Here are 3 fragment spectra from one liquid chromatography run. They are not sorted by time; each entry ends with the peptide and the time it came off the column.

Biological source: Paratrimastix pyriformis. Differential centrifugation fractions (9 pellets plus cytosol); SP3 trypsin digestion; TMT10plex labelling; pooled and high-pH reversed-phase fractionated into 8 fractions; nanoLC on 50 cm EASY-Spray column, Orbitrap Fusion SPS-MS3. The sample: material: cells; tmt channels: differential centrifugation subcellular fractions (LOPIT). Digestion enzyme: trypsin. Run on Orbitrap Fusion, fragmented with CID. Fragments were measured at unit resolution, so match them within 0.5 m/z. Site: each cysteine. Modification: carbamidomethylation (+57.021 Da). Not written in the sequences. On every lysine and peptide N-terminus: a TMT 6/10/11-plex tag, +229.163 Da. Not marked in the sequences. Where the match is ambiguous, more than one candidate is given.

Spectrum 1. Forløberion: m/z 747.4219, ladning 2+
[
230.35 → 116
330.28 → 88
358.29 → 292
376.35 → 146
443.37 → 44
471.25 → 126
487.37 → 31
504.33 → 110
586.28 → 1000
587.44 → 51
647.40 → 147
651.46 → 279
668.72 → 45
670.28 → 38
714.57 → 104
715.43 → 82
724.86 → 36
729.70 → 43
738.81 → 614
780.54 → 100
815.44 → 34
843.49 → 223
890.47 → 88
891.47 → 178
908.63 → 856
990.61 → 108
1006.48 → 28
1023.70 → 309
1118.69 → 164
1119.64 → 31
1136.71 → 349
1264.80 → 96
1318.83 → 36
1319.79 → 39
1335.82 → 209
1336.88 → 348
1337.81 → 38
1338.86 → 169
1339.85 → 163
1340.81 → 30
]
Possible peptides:
1) QIDQEFQK: secure
Annotation:
y1 376.35
y2 504.33
y3 651.46
y4 780.54
y5 908.63
y6 1023.70
y7 1136.71
b1 358.29
b2 471.25
b3 586.28
b4 714.57
b5 843.49
b6 990.61
b7 1118.69
y2-NH3 487.37
y5-H2O 890.47
y5-NH3 891.47
y6-NH3 1006.48
a1 330.28
a2 443.37
a5 815.44
parent-H2O^2+ 738.81
b3 iso1 587.44
Eluted at 79.4 min

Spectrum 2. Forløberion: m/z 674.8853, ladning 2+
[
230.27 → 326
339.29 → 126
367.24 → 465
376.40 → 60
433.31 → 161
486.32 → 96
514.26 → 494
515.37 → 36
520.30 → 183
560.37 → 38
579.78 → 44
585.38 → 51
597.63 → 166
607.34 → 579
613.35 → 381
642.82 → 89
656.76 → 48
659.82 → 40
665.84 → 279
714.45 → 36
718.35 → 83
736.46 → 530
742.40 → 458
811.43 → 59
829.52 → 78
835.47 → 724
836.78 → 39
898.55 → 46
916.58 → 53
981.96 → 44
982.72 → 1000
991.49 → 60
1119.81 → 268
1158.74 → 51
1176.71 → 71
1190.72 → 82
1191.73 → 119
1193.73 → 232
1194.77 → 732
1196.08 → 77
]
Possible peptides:
1) HFVESSGK: secure
Annotation:
y1 376.40
y2 433.31
y3 520.30
y4 607.34
y5 736.46
y6 835.47
y7 982.72
b1 367.24
b2 514.26
b3 613.35
b4 742.40
b5 829.52
b6 916.58
y5-H2O 718.35
b5-H2O 811.43
b6-H2O 898.55
a1 339.29
a2 486.32
a3 585.38
a4 714.45
parent-H2O^2+ 665.84
b2 iso1 515.37
Eluted at 47.3 min

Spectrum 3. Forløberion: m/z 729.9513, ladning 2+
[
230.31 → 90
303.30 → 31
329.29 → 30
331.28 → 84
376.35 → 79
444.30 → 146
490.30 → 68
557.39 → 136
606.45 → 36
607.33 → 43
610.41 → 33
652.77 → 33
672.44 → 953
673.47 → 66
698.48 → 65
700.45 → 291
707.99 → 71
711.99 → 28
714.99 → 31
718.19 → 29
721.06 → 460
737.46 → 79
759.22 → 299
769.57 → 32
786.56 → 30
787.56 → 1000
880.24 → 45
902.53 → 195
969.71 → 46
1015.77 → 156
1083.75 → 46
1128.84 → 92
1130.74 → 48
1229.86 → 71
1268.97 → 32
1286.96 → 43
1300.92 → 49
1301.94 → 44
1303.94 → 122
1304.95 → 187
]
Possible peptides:
1) TLLDSPLNK: secure
Annotation:
y1 376.35
y2 490.30
y4 700.45
y5 787.56
y6 902.53
y7 1015.77
y8 1128.84
b1 331.28
b2 444.30
b3 557.39
b4 672.44
b7 969.71
b8 1083.75
y5-H2O 769.57
a1 303.30
parent-H2O^2+ 721.06
b4 iso1 673.47
Eluted at 104.0 min